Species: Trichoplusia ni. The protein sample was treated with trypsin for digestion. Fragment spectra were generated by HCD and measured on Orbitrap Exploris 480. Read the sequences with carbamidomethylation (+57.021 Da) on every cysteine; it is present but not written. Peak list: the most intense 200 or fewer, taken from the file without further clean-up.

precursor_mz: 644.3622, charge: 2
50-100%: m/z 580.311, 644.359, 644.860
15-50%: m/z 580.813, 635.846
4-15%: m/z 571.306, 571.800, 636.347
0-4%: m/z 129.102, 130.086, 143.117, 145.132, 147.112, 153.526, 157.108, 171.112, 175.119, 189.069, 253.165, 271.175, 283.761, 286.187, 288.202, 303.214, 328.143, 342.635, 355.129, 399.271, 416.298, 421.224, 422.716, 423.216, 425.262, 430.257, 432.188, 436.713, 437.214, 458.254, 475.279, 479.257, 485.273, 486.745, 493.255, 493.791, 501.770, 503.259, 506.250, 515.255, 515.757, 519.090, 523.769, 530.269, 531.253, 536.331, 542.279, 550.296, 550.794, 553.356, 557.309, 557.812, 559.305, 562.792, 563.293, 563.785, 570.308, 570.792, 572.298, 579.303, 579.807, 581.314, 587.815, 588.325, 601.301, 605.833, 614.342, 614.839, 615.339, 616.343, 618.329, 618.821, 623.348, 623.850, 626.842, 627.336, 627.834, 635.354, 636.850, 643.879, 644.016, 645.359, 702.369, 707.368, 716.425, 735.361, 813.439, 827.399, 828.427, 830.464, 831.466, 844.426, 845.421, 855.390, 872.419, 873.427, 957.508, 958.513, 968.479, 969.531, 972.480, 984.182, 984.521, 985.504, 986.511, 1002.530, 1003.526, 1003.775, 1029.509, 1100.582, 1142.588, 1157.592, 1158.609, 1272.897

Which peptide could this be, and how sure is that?
LGMRNYHLRK (confidence 90%)

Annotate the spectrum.
y1-H2O+ 129.102; y1-NH3+ 130.086; a2+ 143.117; y1+ 147.112; b2+ 171.112; y2-NH3+ 286.187; y2+ 303.214; y3-NH3+ 399.271; y3+ 416.298; a4+ 430.257; b7++ 436.713; b7++ isotope 437.214; b4+ 458.254; y7-NH3++ 485.273; b8++ 493.255; y7++ 493.791; y4-NH3+ 536.331; y4+ 553.356; y8++ 559.305; b9-NH3++ 562.792; b9-NH3++ isotope 563.293; b9++ 571.306; y9-NH3++ 579.303; y9-NH3++ isotope 579.807; y9++ 587.815; prec-H2O++ 635.354; prec-NH3++ 635.846; prec-NH3++ isotope 636.347; prec-NH3++ 2nd isotope 636.850; prec++ 644.359; prec++ isotope 644.860; prec++ 2nd isotope 645.359; a6+ 707.368; y5+ 716.425; b6+ 735.361; y6-NH3+ 813.439; y6+ 830.464; y6+ isotope 831.466; a7+ 844.426; b7-NH3+ 855.390; b7+ 872.419; b7+ isotope 873.427; a8+ 957.508; a8+ isotope 958.513; b8-NH3+ 968.479; y7-NH3+ 969.531; b8+ 985.504; b8+ isotope 986.511; y8-NH3+ 1100.582; y9-NH3+ 1157.592

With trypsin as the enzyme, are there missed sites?
2, located after R4 and R9.